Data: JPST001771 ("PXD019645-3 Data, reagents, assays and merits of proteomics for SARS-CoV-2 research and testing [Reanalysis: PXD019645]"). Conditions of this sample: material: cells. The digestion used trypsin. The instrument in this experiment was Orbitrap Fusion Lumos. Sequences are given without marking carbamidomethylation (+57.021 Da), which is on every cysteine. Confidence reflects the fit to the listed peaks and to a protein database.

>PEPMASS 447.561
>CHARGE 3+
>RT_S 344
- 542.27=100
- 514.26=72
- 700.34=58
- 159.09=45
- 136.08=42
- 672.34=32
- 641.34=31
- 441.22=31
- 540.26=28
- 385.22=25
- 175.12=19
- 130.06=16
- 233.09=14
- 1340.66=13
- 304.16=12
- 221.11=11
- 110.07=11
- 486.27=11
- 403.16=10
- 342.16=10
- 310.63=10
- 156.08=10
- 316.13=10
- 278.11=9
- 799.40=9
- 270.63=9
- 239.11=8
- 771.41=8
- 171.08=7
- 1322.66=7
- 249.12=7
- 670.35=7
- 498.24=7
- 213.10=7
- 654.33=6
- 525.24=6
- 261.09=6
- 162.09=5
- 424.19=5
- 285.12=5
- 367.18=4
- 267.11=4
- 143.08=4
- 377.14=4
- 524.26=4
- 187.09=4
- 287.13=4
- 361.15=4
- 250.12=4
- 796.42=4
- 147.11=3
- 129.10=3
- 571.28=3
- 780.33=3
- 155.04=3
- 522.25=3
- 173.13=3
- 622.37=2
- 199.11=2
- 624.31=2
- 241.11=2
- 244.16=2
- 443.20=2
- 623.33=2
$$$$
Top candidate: RLDEWVTHER
Reliability: 99%
Formula: C58H89N19O18
Theoretical neutral mass: 1339.6633 Da
Backbone bonds with an ion: 7 of 9
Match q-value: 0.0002
Observed mass: 1339.661 Da
Matched peaks: 110.07 = imm(H), 159.09 = imm(W), 175.12 = y1, 221.11 = y3²⁺, 239.11 = internal-TH, 249.12 = b4-NH3²⁺, 267.11 = internal-HE, 287.13 = y2-NH3, 304.16 = y2, 316.13 = internal-EW, 385.22 = b3, 424.19 = y3-NH3, 441.22 = y3, 486.27 = a4, 514.26 = b4, 524.26 = y4-H2O, 525.24 = y4-NH3, 542.27 = y4, 623.33 = y5-H2O, 624.31 = y5-NH3, 641.34 = y5, 672.34 = a5, 700.34 = b5, 771.41 = a6, 799.40 = b6, 1340.66 = precursor